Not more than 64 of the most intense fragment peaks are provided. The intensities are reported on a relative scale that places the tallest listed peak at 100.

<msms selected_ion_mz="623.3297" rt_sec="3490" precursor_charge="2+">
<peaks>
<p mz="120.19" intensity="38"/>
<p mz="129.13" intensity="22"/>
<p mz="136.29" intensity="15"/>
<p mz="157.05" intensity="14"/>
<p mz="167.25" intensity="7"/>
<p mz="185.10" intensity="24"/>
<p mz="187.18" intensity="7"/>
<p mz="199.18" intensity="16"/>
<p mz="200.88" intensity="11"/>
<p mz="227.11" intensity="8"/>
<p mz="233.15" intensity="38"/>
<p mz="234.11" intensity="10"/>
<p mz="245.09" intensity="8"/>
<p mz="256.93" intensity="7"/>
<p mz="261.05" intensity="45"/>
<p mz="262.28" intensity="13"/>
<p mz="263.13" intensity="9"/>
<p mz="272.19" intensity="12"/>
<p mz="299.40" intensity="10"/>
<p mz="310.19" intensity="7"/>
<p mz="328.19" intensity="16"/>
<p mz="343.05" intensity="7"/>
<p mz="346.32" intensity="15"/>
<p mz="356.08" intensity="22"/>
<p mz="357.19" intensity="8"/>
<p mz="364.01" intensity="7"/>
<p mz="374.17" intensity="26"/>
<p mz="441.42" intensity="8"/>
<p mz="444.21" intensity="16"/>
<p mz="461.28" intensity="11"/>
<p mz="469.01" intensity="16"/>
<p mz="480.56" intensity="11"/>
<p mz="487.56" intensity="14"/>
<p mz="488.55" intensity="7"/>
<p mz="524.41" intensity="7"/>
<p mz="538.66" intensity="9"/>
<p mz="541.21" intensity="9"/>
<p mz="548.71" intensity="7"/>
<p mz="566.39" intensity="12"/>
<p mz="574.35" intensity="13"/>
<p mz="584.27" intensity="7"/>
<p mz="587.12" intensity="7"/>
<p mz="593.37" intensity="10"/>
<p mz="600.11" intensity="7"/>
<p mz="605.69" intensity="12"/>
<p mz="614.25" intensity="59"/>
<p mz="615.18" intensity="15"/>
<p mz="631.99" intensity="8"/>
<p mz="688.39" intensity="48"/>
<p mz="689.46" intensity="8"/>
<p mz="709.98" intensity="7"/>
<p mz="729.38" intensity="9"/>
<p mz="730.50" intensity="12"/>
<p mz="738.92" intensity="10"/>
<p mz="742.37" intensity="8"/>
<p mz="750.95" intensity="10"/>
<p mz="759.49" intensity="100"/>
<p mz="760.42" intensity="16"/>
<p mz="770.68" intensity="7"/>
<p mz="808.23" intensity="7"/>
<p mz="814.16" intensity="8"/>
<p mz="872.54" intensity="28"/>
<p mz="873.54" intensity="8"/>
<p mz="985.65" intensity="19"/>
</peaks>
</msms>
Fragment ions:
m/z 461.28: y4+
m/z 574.35: y5+
m/z 688.39: y6+
m/z 759.49: y7+
m/z 872.54: y8+
m/z 985.65: y9+
m/z 261.05: b2+
m/z 374.17: b3+
m/z 129.13: y1-H2O+
m/z 328.19: y3-H2O+
m/z 742.37: y7-NH3+
m/z 233.15: a2+
m/z 346.32: y3+ or a3+
m/z 614.25: prec-H2O++
m/z 689.46: y6+ 13C
m/z 760.42: y7+ 13C
m/z 873.54: y8+ 13C
ID: EMLLANIDQAK (almost certain)
Chemical formula: C53H92N14O18S
Precursor error: +1.1 ppm
Explained intensity: 48%
Protein match: DNA polymerase I (polA, A0A1S1P3R8)
Location: 259-269
Observed mass: 1244.645 Da
Order not shown by the fragments: E1-M2, D8-K11

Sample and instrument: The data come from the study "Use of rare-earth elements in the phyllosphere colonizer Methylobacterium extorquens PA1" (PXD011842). Species sampled: Methylorubrum extorquens PA1. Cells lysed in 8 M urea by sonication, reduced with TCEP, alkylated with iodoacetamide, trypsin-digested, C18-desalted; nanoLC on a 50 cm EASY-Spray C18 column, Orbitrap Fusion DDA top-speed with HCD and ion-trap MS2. Enzyme: trypsin. Fragmentation: HCD; instrument: Orbitrap Fusion. MS2 resolution: low (0.5 m/z tolerance).